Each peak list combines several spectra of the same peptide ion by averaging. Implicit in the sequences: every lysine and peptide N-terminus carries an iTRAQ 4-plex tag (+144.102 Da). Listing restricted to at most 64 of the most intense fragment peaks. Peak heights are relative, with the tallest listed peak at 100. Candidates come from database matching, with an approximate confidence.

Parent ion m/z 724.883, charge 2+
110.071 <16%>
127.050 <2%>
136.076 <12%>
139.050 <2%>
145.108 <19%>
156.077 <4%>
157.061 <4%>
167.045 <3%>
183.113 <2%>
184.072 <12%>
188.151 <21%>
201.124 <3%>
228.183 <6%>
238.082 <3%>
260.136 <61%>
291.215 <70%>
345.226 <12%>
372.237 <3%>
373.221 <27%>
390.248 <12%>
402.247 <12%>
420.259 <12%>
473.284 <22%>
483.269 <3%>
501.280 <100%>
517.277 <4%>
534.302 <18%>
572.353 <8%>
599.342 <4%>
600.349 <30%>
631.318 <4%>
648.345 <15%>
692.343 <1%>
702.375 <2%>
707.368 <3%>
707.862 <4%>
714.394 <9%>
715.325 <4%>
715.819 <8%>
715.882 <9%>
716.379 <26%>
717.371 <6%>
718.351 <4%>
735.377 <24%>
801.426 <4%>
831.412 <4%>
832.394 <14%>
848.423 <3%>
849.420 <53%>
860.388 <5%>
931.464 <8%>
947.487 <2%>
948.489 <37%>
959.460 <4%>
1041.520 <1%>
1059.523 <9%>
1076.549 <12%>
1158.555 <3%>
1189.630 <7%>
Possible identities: {"DIQVNSNNEK": "secure"}
Molecular formula: C54[13C]6H101N17[15N]2O22 | Monoisotopic mass: 1447.7511 Da | Order taken from the database: none
Fragment matches:
291.215 → y1
420.259 → y2
534.302 → y3
648.345 → y4
735.377 → y5
849.420 → y6
948.489 → y7
1076.549 → y8
1189.630 → y9
260.136 → b1
373.221 → b2
501.280 → b3
600.349 → b4
714.394 → b5
801.426 → b6
1158.555 → b9
402.247 → y2-H2O
517.277 → y3-NH3
631.318 → y4-NH3
717.371 → y5-H2O
718.351 → y5-NH3
831.412 → y6-H2O
832.394 → y6-NH3
931.464 → y7-NH3
1059.523 → y8-NH3
483.269 → b3-H2O
345.226 → a2
473.284 → a3
572.353 → a4
715.882 → prec-H2O^2
145.108 → cleaved tag

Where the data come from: Sample organism: Plasmodium falciparum. Peptide fragmentation: HCD.